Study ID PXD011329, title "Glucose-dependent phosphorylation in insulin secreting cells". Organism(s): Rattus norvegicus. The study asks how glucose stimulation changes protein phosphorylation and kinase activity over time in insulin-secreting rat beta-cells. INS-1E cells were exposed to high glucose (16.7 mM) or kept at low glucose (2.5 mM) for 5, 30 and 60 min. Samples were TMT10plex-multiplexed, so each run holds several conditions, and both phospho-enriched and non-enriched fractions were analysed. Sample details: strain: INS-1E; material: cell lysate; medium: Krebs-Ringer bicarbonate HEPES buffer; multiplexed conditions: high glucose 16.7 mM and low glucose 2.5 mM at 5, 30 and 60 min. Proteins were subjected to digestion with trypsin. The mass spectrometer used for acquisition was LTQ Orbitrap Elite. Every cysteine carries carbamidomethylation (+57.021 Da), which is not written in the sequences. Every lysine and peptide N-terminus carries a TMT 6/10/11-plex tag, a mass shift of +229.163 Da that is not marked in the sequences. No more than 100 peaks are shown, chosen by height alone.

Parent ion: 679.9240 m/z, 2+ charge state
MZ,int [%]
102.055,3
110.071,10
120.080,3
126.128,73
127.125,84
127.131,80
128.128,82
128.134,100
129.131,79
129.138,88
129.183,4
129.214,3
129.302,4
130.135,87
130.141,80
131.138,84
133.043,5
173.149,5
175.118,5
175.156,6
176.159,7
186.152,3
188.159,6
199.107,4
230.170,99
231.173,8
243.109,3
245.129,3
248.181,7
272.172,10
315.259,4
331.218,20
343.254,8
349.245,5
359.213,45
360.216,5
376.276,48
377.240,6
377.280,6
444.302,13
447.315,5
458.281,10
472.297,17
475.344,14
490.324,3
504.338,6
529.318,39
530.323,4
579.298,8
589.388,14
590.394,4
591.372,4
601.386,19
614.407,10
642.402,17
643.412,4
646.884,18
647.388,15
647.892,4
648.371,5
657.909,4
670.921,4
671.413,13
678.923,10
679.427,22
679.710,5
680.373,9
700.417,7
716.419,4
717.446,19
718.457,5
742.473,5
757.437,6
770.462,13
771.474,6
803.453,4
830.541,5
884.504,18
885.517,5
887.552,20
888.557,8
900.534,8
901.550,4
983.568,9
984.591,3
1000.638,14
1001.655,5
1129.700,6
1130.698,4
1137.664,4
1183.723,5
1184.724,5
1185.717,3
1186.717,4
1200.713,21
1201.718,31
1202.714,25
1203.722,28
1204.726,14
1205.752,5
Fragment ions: 376.28 y1; 475.34 y2; 589.39 y3; 717.45 y4; 887.55 y6; 1000.64 y7; 359.21 b1; 472.30 b2; 529.32 b3; 642.40 b4; 770.46 b5; 884.50 b6; 983.57 b7; 700.42 y4-NH3; 331.22 a1; 444.30 a2; 614.41 a4; 670.92 p-H2O(2+); 671.41 p-NH3(2+); 243.11 int QN; 102.06 imm. E; 230.17 intact tag; 126.13 tag reporter; 127.13 tag reporter; 127.13 tag reporter; 128.13 tag reporter; 128.13 tag reporter; 129.13 tag reporter; 129.14 tag reporter; 130.14 tag reporter; 130.14 tag reporter; 131.14 tag reporter; 231.17 intact tag isotope; 360.22 b1 isotope; 377.28 y1 isotope; 530.32 b3 isotope; 590.39 y3 isotope; 888.56 y6 isotope
Best candidate: EIGIQNVK
Match confidence: very strong, 99%
Mods: only the fixed ones; Chemical formula: C55[13C]8H109N13[15N]2O17; Calculated monoisotopic mass: 1357.8335 Da; Error: -0.0 ppm; Intensity explained: 74%; Organism: Rattus norvegicus; Measured neutral mass: 1357.833 Da